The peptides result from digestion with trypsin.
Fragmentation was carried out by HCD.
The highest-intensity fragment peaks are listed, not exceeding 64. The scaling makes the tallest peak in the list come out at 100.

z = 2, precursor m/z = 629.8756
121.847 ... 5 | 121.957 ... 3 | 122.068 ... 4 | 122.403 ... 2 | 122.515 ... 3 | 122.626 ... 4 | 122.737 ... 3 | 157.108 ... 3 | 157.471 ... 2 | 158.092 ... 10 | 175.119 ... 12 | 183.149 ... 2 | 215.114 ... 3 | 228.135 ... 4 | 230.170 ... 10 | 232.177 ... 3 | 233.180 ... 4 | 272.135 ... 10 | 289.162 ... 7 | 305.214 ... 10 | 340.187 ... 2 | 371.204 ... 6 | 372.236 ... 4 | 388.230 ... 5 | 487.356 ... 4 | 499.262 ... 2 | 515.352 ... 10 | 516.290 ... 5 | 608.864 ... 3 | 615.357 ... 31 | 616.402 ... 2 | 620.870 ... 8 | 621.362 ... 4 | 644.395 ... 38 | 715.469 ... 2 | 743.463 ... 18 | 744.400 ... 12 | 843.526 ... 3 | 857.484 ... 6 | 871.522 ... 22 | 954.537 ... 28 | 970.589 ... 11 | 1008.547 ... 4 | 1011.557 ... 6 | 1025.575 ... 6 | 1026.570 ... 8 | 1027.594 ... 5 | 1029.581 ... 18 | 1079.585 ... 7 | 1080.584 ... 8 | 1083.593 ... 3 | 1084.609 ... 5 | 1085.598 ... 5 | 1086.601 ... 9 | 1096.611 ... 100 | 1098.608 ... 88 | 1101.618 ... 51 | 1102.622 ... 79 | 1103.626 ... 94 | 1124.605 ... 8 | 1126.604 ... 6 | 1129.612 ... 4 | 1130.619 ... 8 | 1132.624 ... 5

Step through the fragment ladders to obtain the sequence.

Precursor: m/z 629.8756; charge: 2+; neutral mass: 1257.737 Da.

We read the y series from the C-terminus, starting from water plus a proton (19.018):
y1 175.119: +156.101 = R
y 289.162: +114.043 = a gap consistent with N, or G + G
y 388.230: +99.068 = V
y 516.290: +128.060 = Q
y 615.357: +99.067 = V
y 744.400: +129.043 = E
y 857.484: +113.084 = L/I
Step from the final y ion to the whole peptide (MH+): 401.26 = P with the terminal +304.21

For the b series, read from the N-terminus and start from a proton (1.007):
b2 515.352: +514.345 = a gap consistent with L/I + P, after taking off the terminal +304.21
b3 644.395: +129.043 = E
b4 743.463: +99.068 = V
b5 871.522: +128.059 = Q
b6 970.589: +99.067 = V
Between the last b ion and the whole peptide (MH+ - H2O): 270.14 = a gap consistent with N + R

So far the sequence reads [TMTpro]-PLEVQV[114.043]R, with masses in place of the unread parts. L = Leu or Ile.

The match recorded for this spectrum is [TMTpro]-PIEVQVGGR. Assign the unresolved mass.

Gap 114.043 -> GG (114.043)
The peptide's calculated mass is 1257.737 Da.

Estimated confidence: very strong
Ions assigned: 157.11 y1-H2O, 158.09 y1-NH3, 175.12 y1, 215.11 y2-NH3, 272.14 y3-NH3, 289.16 y3, 305.21 cleaved tag, 371.20 y4-NH3, 388.23 y4, 487.36 a2, 499.26 y5-NH3, 515.35 b2, 516.29 y5, 615.36 y6, 616.40 a3, 620.87 parent-H2O++, 621.36 parent-NH3++, 644.40 b3, 715.47 a4, 743.46 b4, 744.40 y7, 843.53 a5, 857.48 y8, 871.52 b5, 970.59 b6